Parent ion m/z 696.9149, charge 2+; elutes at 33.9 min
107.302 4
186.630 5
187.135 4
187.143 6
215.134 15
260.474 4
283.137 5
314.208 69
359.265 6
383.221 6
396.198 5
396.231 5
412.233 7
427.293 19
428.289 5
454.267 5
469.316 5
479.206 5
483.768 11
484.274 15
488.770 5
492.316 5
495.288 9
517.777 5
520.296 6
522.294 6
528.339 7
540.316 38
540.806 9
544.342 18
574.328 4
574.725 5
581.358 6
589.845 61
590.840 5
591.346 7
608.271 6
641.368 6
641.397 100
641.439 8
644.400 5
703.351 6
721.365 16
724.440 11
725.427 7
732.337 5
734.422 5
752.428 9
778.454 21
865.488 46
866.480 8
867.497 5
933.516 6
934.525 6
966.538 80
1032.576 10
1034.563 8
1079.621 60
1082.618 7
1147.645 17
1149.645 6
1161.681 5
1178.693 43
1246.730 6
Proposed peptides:
- TIVITSHPGQIVK (secure, 99%)
Mods: none | Elemental formula: C63H109N17O18 | Share of listed intensity explained: 73% | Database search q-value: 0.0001 | Protein match: DnaJ homolog subfamily A member 1 (DNAJA1, P31689) | Protein positions: 284-296 | Precursor neutral mass: 1391.815 Da | Residues the ladder does not order: T1-I2, G9-Q10
Peak identities: 187.143 a2, 314.208 b3, 359.265 y3, 427.293 b4, 469.316 y4-H2O, 483.768 y9 2+, 495.288 PGQIV internal, 517.777 b10 2+, 528.339 b5, 540.316 y10 2+, 544.342 y5, 574.328 b11 2+, 589.845 y11 2+, 641.397 y6, 724.440 a7, 734.422 b7-H2O, 752.428 b7, 778.454 y7, 865.488 y8, 966.538 y9, 1034.563 b10, 1079.621 y10, 1147.645 b11, 1161.681 y11-NH3, 1178.693 y11, 1246.730 b12

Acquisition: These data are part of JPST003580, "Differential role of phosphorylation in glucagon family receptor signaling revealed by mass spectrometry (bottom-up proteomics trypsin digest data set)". The sample was obtained from Homo sapiens. Sample details: strain: FreeStyle 293-F; material: cells; treatment: GIP (1-42); dose: 1 µM; time: 10 min. Digest: trypsin.